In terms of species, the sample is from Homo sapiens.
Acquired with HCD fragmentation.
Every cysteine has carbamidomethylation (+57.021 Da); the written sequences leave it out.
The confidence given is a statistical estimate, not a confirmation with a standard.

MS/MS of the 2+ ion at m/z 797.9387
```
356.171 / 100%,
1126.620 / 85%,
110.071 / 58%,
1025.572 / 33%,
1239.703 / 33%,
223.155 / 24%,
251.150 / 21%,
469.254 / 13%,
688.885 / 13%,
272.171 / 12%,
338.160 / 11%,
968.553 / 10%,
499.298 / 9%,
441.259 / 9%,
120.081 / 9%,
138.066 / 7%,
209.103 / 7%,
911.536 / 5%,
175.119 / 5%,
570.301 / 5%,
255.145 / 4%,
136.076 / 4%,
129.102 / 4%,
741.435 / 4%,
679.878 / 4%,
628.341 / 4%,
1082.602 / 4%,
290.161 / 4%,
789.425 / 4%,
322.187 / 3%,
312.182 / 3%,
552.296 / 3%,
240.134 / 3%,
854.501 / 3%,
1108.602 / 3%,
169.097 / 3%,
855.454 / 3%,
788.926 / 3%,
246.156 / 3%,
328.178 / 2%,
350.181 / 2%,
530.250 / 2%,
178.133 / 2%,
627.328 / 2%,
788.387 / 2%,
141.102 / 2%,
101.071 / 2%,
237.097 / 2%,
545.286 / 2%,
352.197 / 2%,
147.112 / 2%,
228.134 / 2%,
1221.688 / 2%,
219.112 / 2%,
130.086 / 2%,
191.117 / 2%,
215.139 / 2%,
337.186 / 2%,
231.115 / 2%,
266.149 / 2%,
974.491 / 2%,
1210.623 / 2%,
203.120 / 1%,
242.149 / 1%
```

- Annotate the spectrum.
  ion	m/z
y1 +R	175.119
y2 +P	272.171
y4 +NI	499.298
y5 +E	628.341
y7 +LL	854.501
y8 +G	911.536
y9 +G	968.553
y10 +G	1025.572
y11 +T	1126.620
y12 +I	1239.703
y13(2+) +H	688.885
b2 +FA	219.112
b3 +H	356.171
b4 +I	469.254
b5 +T	570.301
b6 +G	627.328
b12	1210.623
y2-NH3	255.145
y11-H2O	1108.602
y12-H2O	1221.688
y13-H2O(2+)	679.878
b3-H2O	338.160
b5-H2O	552.296
a2	191.117
a3	328.178
a4	441.259
precursor-H2O(2+)	788.926
precursor-NH3(2+)	789.425
internal AH	209.103
internal IT	215.139
internal HI-CO	223.155
internal NI	228.134
internal HI	251.150
internal AHI	322.187
internal HIT	352.197
imm(H)	110.071
imm(F)	120.081

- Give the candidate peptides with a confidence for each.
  {"FAHITGGGLLENIPR": "confident"}

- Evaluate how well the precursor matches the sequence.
  Calculation gives m/z 797.9386, hence an error of +0.1 ppm.